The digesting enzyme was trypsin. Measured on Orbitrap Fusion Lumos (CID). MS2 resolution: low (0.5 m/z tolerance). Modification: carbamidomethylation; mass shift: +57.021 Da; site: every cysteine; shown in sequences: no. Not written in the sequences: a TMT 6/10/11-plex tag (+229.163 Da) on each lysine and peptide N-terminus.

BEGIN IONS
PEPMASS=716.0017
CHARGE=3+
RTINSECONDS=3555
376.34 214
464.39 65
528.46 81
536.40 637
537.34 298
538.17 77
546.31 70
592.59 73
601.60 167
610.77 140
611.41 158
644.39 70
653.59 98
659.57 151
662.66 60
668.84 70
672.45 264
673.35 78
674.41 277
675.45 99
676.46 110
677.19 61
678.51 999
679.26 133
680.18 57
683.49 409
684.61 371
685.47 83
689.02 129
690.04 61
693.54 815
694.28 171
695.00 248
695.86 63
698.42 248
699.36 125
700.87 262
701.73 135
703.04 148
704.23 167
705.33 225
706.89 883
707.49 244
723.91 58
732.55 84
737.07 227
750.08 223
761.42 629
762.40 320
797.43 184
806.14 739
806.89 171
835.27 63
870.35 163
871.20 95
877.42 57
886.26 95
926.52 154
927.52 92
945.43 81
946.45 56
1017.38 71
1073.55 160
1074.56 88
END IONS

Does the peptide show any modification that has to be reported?
Yes, the peptide bears oxidation on M9.

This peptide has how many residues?
Residues: 14.

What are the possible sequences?
* DNSQSPSQM(+15.99)DQFCK (almost certain)

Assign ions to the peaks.
ion	m/z
y1	376.34
y2	536.40
b3	546.31
y7²⁺	601.60
b9²⁺	610.77
b10-H2O²⁺	659.57
b4	674.41
b4 13C	675.45
y3	683.49
y9²⁺	693.54
b11²⁺	732.55
y10²⁺	737.07
b5	761.42
b5 13C	762.40
b12²⁺	806.14
b13²⁺	886.26
y5	926.52
b7	945.43
b7 13C	946.45
y6 or b8	1073.55

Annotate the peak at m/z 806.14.
m/z 806.14 is identified as b12²⁺, representing the first 12 residues (DNSQSPSQMDQF), charge 2+.